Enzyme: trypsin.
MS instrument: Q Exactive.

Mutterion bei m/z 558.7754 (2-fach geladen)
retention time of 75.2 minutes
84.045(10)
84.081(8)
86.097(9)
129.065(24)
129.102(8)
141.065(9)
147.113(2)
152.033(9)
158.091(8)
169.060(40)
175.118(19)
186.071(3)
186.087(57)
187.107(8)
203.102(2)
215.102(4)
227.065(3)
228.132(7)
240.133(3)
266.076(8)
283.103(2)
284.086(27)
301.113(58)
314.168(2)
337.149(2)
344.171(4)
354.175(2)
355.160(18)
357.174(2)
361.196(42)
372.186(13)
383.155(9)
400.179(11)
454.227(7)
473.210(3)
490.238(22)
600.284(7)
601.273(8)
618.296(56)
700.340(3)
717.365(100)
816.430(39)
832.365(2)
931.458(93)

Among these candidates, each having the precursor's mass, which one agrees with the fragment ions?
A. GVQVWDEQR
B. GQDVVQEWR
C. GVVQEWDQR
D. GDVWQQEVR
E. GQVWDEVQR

(B)

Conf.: near certain, 99%
Matched peaks:
- y5, 717.37
- y7, 931.46
- b3, 301.11
- b2, 186.09
- y4, 618.30
- y2, 361.20
- b2-17, 169.06
- y6, 816.43
- b3-17, 284.09
- y3, 490.24
- y1, 175.12
- a4, 372.19
- b4, 400.18
- imm(E-18), 84.05
- b4-17, 383.16
- y4-17, 601.27
- a2, 158.09
- internal-DV-28, 187.11
- y4-18, 600.28
- internal-VQ, 228.13
- y2-17, 344.17
- internal-DV, 215.10
- y3-17, 473.21
- y5-17, 700.34
- internal-DVV, 314.17
- internal-VQE, 357.17
- b3-18, 283.10